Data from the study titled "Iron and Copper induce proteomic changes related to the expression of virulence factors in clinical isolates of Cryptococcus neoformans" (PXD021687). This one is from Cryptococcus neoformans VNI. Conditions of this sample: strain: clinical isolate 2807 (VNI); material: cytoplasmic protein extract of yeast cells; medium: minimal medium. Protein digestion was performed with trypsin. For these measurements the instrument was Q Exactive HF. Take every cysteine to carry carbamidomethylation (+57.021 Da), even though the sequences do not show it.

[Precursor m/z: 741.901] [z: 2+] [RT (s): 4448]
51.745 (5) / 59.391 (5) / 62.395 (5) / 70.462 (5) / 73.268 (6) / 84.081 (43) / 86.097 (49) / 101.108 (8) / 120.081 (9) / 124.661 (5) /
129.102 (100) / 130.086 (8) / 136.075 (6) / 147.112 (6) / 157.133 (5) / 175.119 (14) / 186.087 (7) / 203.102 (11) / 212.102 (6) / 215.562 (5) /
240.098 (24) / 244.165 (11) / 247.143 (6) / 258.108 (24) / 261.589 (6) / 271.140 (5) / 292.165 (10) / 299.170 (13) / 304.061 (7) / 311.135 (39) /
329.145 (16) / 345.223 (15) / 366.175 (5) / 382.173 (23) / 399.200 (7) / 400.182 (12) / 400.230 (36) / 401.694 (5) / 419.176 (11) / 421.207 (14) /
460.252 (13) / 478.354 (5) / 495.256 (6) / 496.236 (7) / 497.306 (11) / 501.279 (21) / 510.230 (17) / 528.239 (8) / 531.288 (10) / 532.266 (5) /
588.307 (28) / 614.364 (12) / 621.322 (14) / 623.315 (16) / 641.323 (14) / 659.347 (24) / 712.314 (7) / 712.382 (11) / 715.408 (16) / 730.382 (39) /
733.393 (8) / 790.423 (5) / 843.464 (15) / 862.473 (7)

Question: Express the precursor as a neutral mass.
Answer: 1481.787 Da, found by subtracting 1.00728 from the m/z and multiplying the difference by 2.

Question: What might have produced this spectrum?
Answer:
#1 KYESLFTLTPQR (0.99)

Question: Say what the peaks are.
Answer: 84.081: Imm-K-NH3, 86.097: Imm-L/I, 101.108: a1, 120.081: Imm-F, 136.075: Imm-Y, 175.119: y1, 292.165: b2, 400.230: y3, 421.207: b3, 501.279: y4, 614.364: y5, 621.322: b5, 715.408: y6, 733.393: precursor-NH3^2+, 862.473: y7

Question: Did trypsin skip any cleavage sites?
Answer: 1 left uncut: after K1.